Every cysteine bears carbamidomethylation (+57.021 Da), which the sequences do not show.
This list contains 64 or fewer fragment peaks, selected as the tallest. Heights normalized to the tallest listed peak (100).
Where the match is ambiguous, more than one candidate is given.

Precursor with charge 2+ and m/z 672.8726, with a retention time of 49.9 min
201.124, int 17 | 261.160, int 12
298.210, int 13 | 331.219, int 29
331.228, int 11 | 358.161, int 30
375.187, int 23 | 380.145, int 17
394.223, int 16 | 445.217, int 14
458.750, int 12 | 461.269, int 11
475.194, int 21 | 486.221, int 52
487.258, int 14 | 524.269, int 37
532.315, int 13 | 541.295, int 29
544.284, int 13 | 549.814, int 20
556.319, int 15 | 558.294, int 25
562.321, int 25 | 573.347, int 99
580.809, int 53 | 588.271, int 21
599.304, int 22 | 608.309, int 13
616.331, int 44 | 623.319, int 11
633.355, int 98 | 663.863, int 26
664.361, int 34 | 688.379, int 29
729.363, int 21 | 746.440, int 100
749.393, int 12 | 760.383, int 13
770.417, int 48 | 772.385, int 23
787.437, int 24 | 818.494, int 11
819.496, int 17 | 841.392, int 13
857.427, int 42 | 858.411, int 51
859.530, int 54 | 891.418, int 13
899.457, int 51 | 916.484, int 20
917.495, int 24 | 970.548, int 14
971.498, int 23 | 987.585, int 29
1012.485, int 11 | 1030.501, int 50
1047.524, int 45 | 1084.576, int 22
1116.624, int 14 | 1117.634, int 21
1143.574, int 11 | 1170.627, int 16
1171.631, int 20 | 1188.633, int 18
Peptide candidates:
#1 DLEQIIAEGTKK [toss-up, 50%]
#2 DIEQIIAEGTKK [toss-up, 50%]
Mass alone cannot separate the I and L versions.
Explained peaks under the best match: 201.124 -> a2, 298.210 -> int(IIA), 358.161 -> b3, 486.221 -> b4, 549.814 -> y10-H2O++, 562.321 -> y5, 599.304 -> b5, 616.331 -> y6-NH3, 633.355 -> y6, 663.863 -> precursor-H2O++, 664.361 -> precursor-NH3++, 746.440 -> y7, 859.530 -> y8, 970.548 -> y9-NH3, 987.585 -> y9, 1116.624 -> y10

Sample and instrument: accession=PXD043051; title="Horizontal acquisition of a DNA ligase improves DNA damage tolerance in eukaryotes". The sample under study is from Adineta vaga. Sample details: material: whole animal soluble protein extract. Peptides were generated by digestion with trypsin. The data come from timsTOF Pro.